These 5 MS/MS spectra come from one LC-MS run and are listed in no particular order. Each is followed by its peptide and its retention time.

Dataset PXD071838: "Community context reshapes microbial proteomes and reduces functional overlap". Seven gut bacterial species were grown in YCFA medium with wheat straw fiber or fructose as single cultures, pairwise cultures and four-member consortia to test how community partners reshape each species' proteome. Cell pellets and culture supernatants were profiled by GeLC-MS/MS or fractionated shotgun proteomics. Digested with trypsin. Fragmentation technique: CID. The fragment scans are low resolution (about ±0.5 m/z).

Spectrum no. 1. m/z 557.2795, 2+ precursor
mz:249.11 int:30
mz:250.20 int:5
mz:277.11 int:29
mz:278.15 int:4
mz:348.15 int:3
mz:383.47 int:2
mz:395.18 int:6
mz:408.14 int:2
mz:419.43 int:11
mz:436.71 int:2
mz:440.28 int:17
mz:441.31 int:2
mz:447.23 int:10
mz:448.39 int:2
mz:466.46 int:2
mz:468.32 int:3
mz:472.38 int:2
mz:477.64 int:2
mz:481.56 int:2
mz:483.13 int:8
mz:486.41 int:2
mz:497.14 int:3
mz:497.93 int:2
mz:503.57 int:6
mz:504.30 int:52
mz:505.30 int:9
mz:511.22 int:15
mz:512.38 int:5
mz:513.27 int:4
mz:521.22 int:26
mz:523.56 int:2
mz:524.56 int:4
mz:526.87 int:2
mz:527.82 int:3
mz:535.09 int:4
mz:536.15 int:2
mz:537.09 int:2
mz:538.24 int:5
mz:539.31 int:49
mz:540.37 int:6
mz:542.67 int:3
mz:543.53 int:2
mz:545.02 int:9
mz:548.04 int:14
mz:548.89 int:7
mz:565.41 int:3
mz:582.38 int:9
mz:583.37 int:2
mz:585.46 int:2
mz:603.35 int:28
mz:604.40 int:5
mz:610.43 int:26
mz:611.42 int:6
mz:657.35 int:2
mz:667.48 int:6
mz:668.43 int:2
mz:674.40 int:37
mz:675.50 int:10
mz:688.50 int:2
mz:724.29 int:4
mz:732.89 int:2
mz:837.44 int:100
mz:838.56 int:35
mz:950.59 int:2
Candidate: YLYAVGGNEK
P(correct): 99%
Lower-ranked matches: none found
Labelled peaks: y8 at 837.44, y5 at 504.30, y7 at 674.40, a2 at 249.11, b2 at 277.11, y6 at 603.35, b5 at 610.43, b3 at 440.28, b4 at 511.22, y8^2 at 419.43, y7 13C at 675.50, y4 at 447.23, y5 13C at 505.30, a5 at 582.38, b6 at 667.48, b5 13C at 611.42, b4 13C at 512.38, y6 13C at 604.40, y4 13C at 448.39, b3 13C at 441.31, b6 13C at 668.43
RT: 34.9 min

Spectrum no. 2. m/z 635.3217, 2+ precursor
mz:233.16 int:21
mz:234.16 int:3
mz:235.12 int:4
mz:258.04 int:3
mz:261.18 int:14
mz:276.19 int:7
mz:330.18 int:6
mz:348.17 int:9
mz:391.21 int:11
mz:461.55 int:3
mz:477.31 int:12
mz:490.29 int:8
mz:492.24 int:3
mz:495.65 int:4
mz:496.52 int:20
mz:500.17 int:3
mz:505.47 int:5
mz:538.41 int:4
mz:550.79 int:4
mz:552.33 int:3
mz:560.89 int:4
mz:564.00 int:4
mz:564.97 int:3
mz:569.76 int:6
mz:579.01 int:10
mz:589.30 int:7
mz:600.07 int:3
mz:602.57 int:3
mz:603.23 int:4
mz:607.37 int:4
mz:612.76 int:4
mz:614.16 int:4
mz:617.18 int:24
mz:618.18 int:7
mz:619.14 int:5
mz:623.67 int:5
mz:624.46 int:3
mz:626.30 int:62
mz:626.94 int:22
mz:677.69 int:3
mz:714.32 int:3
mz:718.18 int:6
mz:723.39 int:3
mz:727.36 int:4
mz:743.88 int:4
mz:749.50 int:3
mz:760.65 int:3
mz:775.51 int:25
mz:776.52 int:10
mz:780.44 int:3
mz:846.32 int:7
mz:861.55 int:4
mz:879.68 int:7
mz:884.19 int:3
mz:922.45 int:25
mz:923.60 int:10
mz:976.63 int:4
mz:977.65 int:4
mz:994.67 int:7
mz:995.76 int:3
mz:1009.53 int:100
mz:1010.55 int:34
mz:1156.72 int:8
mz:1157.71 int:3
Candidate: IFSFGEVVDEK
P(correct): 99%
Lower-ranked matches: none found
Labelled peaks: y9 at 1009.53, prec-H2O^2 at 626.30, y9 13C at 1010.55, y8 at 922.45, y7 at 775.51, a2 at 233.16, y9-H2O^2 at 496.52, b2 at 261.18, b4-H2O at 477.31, y3 at 391.21, y10^2 at 579.01, y7 13C at 776.52, y8 13C at 923.60, b3 at 348.17, y10 at 1156.72, y4 at 490.29, y2 at 276.19, y5 at 589.30, b3-H2O at 330.18, b8-H2O at 861.55, b7 at 780.44, y10 13C at 1157.71, b5 at 552.33
RT: 62.3 min

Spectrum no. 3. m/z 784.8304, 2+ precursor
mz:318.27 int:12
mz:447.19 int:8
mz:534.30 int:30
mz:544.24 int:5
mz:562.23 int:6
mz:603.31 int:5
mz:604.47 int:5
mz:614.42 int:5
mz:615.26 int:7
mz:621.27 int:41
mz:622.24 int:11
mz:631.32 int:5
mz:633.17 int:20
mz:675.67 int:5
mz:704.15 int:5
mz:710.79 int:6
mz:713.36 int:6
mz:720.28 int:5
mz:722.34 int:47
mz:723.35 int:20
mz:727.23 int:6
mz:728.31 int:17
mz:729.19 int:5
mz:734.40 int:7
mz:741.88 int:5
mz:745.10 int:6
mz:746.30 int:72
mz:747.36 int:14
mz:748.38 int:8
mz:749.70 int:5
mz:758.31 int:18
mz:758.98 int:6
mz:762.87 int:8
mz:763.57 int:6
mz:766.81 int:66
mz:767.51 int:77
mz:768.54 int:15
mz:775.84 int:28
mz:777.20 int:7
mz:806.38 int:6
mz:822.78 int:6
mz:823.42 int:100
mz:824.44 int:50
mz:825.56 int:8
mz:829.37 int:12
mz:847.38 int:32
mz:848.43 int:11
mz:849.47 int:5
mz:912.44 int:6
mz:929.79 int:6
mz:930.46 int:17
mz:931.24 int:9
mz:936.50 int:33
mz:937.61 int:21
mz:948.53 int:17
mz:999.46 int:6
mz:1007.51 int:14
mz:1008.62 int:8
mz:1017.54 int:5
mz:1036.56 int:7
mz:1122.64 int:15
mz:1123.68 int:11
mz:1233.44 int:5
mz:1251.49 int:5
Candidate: DSDEDALTTSSENGK
P(correct): 99%
Lower-ranked matches: none found
Labelled peaks: y8 at 823.42, b7 at 746.30, y8 13C at 824.44, y7 at 722.34, y6 at 621.27, y9 at 936.50, b8 at 847.38, y5 at 534.30, prec-H2O^2 at 775.84, y9 13C at 937.61, y7 13C at 723.35, b6 at 633.17, b7-H2O at 728.31, b9-H2O at 930.46, b9 at 948.53, y11 at 1122.64, y10 at 1007.51, b7 13C at 747.36, y3 at 318.27, b8-H2O at 829.37, y6 13C at 622.24, y11 13C at 1123.68, b8 13C at 848.43, y10 13C at 1008.62, b6-H2O at 615.26, b5 at 562.23, y8-NH3 at 806.38, b7-H2O 13C at 729.19, b12 at 1251.49, b10-H2O at 1017.54, b5-H2O at 544.24, y6-H2O at 603.31, b12-H2O at 1233.44
RT: 29.1 min

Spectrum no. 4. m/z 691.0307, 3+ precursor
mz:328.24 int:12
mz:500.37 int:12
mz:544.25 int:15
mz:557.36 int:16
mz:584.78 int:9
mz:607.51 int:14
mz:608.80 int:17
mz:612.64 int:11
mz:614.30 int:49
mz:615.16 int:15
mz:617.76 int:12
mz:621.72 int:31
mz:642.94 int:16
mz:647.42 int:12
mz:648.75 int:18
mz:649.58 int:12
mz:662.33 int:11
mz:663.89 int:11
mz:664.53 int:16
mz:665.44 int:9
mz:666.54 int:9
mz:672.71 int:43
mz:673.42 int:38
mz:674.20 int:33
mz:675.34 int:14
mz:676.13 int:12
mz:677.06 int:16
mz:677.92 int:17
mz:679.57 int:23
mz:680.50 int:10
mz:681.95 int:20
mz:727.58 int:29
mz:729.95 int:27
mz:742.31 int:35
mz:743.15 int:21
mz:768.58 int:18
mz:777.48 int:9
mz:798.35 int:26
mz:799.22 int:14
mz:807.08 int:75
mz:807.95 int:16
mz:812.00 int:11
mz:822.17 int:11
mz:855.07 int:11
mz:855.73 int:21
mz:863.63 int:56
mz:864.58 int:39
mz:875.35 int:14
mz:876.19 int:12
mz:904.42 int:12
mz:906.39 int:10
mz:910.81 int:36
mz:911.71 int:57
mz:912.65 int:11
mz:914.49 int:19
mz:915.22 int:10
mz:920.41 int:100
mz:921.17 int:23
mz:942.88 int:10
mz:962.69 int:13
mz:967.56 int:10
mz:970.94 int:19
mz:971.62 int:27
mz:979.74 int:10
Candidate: MTIIEELEKEQLNANAPK
P(correct): 99%
Lower-ranked matches: none found
Labelled peaks: y16^2 at 920.41, y14^2 at 807.08, y15^2 at 863.63, y6 at 614.30, y13^2 at 742.31, y11^2 at 621.72, y7 at 727.58, y8 at 855.73, y17^2 at 970.94, y12^2 at 677.92, y6 13C at 615.16, y5 at 500.37, b14^2 at 822.17
RT: 69.3 min

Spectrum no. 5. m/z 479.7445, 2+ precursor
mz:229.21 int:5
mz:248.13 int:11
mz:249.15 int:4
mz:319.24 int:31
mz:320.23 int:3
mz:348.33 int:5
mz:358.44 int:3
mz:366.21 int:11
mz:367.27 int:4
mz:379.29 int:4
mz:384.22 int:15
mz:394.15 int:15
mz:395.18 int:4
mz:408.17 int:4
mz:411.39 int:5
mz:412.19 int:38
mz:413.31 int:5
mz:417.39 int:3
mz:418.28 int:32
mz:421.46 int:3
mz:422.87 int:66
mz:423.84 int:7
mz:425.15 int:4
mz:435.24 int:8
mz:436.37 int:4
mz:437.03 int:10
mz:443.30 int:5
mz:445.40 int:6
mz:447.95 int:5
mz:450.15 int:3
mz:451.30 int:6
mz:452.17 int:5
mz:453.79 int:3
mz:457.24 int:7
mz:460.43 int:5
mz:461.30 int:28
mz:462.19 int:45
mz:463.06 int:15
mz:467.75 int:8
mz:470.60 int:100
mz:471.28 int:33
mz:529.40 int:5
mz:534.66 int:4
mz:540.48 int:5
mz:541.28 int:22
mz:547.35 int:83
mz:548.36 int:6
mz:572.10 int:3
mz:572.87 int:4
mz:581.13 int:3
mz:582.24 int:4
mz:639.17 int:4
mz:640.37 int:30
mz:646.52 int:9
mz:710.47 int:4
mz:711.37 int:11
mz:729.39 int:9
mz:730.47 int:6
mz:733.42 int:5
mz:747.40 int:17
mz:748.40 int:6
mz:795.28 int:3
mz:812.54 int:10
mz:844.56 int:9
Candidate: [Gln->pyro-Glu]-QNSVEVATK
P(correct): 99%
Lower-ranked matches: none found
Labelled peaks: prec-H2O^2 at 470.60, y5 at 547.35, b4 at 412.19, y4 at 418.28, y3 at 319.24, b6 at 640.37, b5 at 541.28, b4-H2O at 394.15, a4 at 384.22, b7 at 711.37, y2 at 248.13, b8 at 812.54, y6 at 646.52, y5 13C at 548.36, b4 13C at 413.31, y7 at 733.42, y5-H2O at 529.40
RT: 27.3 min